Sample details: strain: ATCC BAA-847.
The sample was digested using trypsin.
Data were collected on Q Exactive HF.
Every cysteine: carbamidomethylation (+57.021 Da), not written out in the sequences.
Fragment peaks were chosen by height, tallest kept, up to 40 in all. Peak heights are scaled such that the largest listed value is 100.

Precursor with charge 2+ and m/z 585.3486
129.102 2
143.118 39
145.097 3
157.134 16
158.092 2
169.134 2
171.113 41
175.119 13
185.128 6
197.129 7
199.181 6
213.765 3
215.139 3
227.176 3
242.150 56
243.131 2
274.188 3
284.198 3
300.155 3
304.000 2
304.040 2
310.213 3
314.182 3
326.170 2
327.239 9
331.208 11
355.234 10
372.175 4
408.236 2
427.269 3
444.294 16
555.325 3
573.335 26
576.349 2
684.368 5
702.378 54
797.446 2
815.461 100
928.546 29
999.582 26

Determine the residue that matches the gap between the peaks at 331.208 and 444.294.
Difference 113.086, in line with leucine or isoleucine (L/I) (residue mass 113.084).

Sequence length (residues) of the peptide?
Residue count: 11.

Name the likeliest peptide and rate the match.
#1 GLAILEELGVR, 99%

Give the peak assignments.
143.118 (a2) | 157.134 (internal LA-CO) | 158.092 (y1-NH3) | 171.113 (b2) | 175.119 (y1) | 185.128 (internal LA) | 199.181 (internal IL-CO) | 227.176 (internal IL) | 242.150 (b3) | 274.188 (y2) | 300.155 (internal ELG) | 314.182 (y3-NH3) | 327.239 (a4) | 331.208 (y3) | 355.234 (b4) | 372.175 (internal LEE) | 408.236 (y7²⁺) | 427.269 (y4-NH3) | 444.294 (y4) | 555.325 (y5-H2O) | 573.335 (y5) | 684.368 (y6-H2O) | 702.378 (y6) | 797.446 (y7-H2O) | 815.461 (y7) | 928.546 (y8) | 999.582 (y9)